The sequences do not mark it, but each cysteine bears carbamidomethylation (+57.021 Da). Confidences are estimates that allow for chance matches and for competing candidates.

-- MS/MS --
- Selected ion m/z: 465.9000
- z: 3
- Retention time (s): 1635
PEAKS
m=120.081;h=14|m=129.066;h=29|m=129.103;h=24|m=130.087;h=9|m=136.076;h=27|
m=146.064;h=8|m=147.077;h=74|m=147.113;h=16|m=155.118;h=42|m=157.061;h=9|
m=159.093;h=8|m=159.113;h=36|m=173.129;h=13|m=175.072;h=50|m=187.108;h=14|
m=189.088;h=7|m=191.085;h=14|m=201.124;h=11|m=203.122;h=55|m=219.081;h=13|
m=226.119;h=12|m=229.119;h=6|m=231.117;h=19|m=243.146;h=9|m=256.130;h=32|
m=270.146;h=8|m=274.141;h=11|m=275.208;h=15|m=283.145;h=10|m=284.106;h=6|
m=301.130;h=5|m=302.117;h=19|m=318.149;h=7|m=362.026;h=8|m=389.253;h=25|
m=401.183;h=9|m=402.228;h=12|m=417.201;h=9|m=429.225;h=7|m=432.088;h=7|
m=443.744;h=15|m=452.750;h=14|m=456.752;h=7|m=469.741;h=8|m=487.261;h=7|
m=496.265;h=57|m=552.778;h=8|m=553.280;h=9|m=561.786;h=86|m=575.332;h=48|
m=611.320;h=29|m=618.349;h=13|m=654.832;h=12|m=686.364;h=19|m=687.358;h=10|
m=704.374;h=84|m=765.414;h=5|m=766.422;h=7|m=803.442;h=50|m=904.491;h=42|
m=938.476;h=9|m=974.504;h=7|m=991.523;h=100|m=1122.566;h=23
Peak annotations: 147.113 y(1) +K, 275.208 y(2) +K, 389.253 y(3) +N, 575.332 y(4) +W, 704.374 y(5) +E, 803.442 y(6) +V, 402.228 y(6)(2+), 904.491 y(7) +T, 452.750 y(7)(2+), 991.523 y(8) +S, 496.265 y(8)(2+), 1122.566 y(9) +M, 561.786 y(9)(2+), 611.320 y(10)(2+) +V, 654.832 y(11)(2+) +S, 175.072 b(2) +SS, 274.141 b(3) +V, 129.103 y(1)-H2O, 130.087 y(1)-NH3, 686.364 y(5)-H2O, 443.744 y(7)-H2O(2+), 974.504 y(8)-NH3, 487.261 y(8)-H2O(2+), 552.778 y(9)-H2O(2+), 157.061 b(2)-H2O, 256.130 b(3)-H2O, 147.077 a(2), 159.113 int SV-CO, 173.129 int TV-CO, 187.108 int SV, 189.088 int ST, 191.085 int MS-CO, 201.124 int TV, 203.122 int VM-CO, 219.081 int MS, 229.119 int VE, 231.117 int VM, 243.146 int NK, 301.130 int WN, 318.149 int SVM, 417.201 int STVE, 429.225 int WNK, 159.093 imm(W), 553.280 y(9)-H2O(2+)+i
Best candidate: SSVMSTVEWNKK - 0.90
Modified residues: none
Elemental formula: C60H98N16O20S
Monoisotopic mass: 1394.6864 Da
Mass error: -5.9 ppm
Bonds covered: 11 of 11
Source protein: eIF5-mimic protein 2 (BZW1, Q7L1Q6)
Species: Homo sapiens
Neutral mass: 1394.678 Da
Order not fixed by the main ion series: none

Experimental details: Organism of origin: Homo sapiens. Ions fragmented via HCD.